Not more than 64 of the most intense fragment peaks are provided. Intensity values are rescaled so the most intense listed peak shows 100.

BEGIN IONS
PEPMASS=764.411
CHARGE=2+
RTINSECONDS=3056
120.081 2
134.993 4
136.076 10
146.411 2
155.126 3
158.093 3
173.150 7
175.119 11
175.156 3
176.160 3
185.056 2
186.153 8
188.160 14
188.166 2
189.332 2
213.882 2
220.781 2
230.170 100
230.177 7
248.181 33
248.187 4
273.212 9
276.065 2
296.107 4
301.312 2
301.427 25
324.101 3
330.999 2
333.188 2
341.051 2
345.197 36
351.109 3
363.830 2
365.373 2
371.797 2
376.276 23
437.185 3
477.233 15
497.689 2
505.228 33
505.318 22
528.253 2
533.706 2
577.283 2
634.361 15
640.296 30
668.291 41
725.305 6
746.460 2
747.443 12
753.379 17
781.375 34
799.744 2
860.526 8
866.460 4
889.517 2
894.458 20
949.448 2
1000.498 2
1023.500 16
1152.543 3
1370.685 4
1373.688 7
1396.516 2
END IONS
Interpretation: (tmt)-DC(cam)YLLEEK(tmt) [near certain, 99%]
Mods: a TMT 6/10/11-plex tag on the N-terminus, carbamidomethylation on C2 and a TMT 6/10/11-plex tag on K8; Calculated monoisotopic mass: 1526.8056 Da; Explained intensity: 69%; Backbone bonds with an ion: 7 of 7; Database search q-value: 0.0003; Source protein: Afadin- and alpha-actinin-binding protein (Ssx2ip, Q8VC66); Organism: Mus musculus
Ion assignments: 136.076 (immonium Y); 230.170 (tag ion); 296.107 (int C(cam)Y-CO); 324.101 (int C(cam)Y); 345.197 (b1); 376.276 (y1); 437.185 (int C(cam)YL); 477.233 (a2); 505.228 (b2); 505.318 (y2); 634.361 (y3); 640.296 (a3); 668.291 (b3); 747.443 (y4); 753.379 (a4); 781.375 (b4); 860.526 (y5); 866.460 (a5); 894.458 (b5); 1023.500 (b6); 1152.543 (b7)

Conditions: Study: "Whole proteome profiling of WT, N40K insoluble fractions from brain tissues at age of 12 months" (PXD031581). Biological source: Mus musculus. Sample details: run type: fraction series; material: hippocampus; time: 12 months of age; extract: RIPA-insoluble fraction (8 M urea, 2% SDS); tmt mix: wild type and N40K transgenic; fraction: 32. Digestion enzyme: trypsin. For these measurements the instrument was Q Exactive HF and fragmentation was done by HCD.